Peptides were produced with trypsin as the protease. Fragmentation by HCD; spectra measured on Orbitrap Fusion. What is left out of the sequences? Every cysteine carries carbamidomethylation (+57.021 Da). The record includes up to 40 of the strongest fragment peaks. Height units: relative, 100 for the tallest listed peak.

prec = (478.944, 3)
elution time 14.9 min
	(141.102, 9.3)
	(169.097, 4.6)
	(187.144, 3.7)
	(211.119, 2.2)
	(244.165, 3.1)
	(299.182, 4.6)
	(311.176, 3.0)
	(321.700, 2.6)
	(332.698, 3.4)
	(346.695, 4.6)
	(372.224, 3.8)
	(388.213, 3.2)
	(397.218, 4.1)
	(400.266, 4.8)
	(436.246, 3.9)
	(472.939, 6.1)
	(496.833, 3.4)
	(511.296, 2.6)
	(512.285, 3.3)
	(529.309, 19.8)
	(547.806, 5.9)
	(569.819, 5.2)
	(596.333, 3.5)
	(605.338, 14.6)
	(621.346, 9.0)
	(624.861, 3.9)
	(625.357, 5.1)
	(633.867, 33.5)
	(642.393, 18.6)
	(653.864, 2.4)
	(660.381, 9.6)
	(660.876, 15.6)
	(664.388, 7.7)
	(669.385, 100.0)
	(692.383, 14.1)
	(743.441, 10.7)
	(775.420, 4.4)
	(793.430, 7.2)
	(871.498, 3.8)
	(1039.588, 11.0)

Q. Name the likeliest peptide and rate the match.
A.
* PAARPAGATLERPK: 99%

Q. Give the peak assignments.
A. 244.165 (y2) | 400.266 (y3) | 529.309 (y4) | 642.393 (y5) | 321.700 (y5(2+)) | 743.441 (y6) | 372.224 (y6(2+)) | 871.498 (y8) | 1039.588 (y10) | 633.867 (y12(2+)) | 669.385 (y13(2+)) | 169.097 (b2) | 621.346 (b7) | 311.176 (b7(2+)) | 692.383 (b8) | 346.695 (b8(2+)) | 793.430 (b9) | 397.218 (b9(2+)) | 596.333 (b12(2+)) | 511.296 (y4-H2O) | 512.285 (y4-NH3) | 624.861 (y12-H2O(2+)) | 660.381 (y13-H2O(2+)) | 660.876 (y13-NH3(2+)) | 775.420 (b9-H2O) | 388.213 (b9-H2O(2+)) | 141.102 (a2) | 664.388 (a8) | 472.939 (precursor-H2O(3+)) | 299.182 (int(AAR)) | 625.357 (y12-H2O(2+) 13C)